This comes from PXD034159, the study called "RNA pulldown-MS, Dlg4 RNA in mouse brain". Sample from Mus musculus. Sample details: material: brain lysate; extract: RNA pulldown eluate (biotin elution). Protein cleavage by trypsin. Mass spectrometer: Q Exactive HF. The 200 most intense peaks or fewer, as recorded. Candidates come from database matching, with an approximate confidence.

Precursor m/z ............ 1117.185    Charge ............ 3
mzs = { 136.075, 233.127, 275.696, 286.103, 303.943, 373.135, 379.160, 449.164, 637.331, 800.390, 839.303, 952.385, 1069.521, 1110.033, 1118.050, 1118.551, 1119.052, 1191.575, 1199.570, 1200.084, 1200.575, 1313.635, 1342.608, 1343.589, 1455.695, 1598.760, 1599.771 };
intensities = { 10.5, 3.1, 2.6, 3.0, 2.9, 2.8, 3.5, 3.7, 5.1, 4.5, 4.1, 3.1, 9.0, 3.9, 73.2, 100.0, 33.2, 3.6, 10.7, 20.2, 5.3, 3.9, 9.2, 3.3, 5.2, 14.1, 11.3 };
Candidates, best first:
  SESYQEDIYPPTAAAQPSLTAHEWLSGMNR (low, 60%)
Observed mass: 3348.533 Da
Fragment ions: y14 (1598.760), y20++ (1069.521), y22++ (1199.570), y24++ (1313.635), b7 (839.303), b8 (952.385), b3-H2O (286.103), b4-H2O (449.164), internal QED (373.135), internal SYQ (379.160), imm. Y (136.075), y14 isotope (1599.771)